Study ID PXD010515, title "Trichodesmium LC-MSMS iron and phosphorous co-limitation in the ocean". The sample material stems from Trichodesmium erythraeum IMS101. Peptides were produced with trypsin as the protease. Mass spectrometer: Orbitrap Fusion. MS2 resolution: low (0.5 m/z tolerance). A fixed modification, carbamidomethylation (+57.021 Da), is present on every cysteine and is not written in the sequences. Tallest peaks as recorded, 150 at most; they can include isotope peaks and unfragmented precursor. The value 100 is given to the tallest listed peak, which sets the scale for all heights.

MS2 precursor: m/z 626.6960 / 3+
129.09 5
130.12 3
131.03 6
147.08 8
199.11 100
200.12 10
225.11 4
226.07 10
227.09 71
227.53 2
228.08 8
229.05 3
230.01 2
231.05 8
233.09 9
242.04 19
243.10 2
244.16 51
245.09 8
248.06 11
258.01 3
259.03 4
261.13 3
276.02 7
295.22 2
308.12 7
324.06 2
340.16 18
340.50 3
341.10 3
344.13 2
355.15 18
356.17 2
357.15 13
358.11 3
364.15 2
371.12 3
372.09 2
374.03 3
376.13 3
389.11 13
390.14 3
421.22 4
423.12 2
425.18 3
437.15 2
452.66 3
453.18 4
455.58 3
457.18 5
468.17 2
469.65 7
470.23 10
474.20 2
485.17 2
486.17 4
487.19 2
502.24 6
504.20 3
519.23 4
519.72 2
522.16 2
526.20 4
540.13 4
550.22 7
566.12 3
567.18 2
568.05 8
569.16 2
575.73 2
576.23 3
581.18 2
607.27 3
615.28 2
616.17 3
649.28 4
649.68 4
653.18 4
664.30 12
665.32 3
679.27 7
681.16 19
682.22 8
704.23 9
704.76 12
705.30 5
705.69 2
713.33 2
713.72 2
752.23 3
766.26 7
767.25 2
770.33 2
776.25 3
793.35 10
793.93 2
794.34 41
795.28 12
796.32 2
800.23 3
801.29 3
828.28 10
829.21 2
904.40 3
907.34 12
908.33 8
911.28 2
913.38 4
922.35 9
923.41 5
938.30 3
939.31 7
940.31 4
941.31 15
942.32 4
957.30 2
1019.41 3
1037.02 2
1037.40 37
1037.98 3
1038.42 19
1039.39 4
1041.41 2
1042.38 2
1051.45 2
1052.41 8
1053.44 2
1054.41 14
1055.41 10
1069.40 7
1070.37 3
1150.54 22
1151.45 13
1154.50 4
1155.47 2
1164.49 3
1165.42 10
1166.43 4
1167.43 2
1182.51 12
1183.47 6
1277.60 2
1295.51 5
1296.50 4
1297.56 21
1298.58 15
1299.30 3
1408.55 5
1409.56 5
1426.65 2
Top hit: LLLLQFIDEEGHLLPK
P(correct): 0.99
Monoisotopic mass: 1877.0662 Da
Backbone bonds with an ion: 14 of 15
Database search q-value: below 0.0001
Taxon: Trichodesmium erythraeum
Order taken from the database: none
Peak labels:
y(1)	147.08
a(2)	199.11
y(2)-H2O	226.07
b(2)	227.09
y(2)	244.16
b(3)	340.16
y(3)	357.15
y(3) isotope	358.11
y(4)	470.23
y(9)²⁺	519.23
y(10)²⁺	575.73
y(5)	607.27
y(11)²⁺	649.28
y(6)	664.30
y(6) isotope	665.32
y(12)²⁺	713.33
y(7)	793.35
y(8)	922.35
y(8) isotope	923.41
y(9)	1037.40
y(10)	1150.54
y(10) isotope	1151.45
y(11)	1297.56
y(11) isotope	1298.58